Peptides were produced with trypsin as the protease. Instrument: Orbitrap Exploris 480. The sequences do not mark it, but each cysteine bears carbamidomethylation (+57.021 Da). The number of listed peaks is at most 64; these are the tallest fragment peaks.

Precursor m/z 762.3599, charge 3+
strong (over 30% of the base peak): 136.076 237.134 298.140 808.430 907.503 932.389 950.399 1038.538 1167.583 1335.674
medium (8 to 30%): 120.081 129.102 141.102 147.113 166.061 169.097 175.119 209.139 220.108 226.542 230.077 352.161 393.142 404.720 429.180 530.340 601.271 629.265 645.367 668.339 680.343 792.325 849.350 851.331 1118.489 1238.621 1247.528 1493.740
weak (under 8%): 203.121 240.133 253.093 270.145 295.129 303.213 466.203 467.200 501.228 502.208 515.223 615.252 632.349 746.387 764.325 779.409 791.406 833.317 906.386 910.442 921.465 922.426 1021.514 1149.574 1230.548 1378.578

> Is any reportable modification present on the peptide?
No, there is none to report.

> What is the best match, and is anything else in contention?
VHDNYYGTPAEMVYDNIRK
Probability: 99%
Other candidates: nothing close

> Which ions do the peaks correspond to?
129.102,y1-H2O
136.076,imm(Y)
141.102,int(PA-CO)
147.113,y1
169.097,int(PA)
209.139,a2
230.077,int(DN)
237.134,b2
253.093,int(HD)
270.145,int(TPA)
298.140,int(PAE)
303.213,y2
352.161,b3
393.142,int(DNY)
404.720,y6²⁺
429.180,int(PAEM)
466.203,b4
515.223,b9-H2O²⁺
530.340,y4
601.271,a5
629.265,b5
645.367,y5
668.339,y11²⁺
791.406,y6-NH3
792.325,b6
808.430,y6
849.350,b7
907.503,y7
910.442,y15²⁺
932.389,b8-H2O
950.399,b8
1021.514,y8-NH3
1038.538,y8
1118.489,b10
1149.574,y9-H2O
1167.583,y9
1238.621,y10
1247.528,b11
1335.674,y11
1378.578,b12
1493.740,y13